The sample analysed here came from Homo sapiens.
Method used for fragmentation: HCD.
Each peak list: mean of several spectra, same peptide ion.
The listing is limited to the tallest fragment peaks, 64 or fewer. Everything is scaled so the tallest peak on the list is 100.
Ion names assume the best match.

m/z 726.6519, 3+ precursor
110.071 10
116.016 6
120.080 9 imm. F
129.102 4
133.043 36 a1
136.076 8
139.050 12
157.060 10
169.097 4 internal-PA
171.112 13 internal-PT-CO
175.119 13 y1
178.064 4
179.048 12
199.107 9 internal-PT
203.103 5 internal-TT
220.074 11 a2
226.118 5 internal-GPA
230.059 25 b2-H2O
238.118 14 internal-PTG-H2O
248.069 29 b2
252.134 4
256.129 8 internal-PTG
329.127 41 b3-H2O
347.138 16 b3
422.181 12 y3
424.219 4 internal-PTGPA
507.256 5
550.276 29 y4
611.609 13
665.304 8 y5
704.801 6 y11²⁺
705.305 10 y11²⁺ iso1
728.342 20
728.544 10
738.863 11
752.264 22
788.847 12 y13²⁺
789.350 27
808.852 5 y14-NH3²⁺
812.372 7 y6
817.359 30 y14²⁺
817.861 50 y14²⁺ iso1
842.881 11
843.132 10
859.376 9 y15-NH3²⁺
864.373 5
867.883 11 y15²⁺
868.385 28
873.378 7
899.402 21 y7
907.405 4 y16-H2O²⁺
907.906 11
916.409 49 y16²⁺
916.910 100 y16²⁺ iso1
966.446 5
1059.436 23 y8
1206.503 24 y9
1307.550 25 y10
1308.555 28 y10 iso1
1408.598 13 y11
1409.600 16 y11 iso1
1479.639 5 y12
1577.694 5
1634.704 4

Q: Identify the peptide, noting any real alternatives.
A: {"C[Carbamidomethyl]SVPTGPATTFC[Carbamidomethyl]SFDKSC[Carbamidomethyl]R": "very strong"}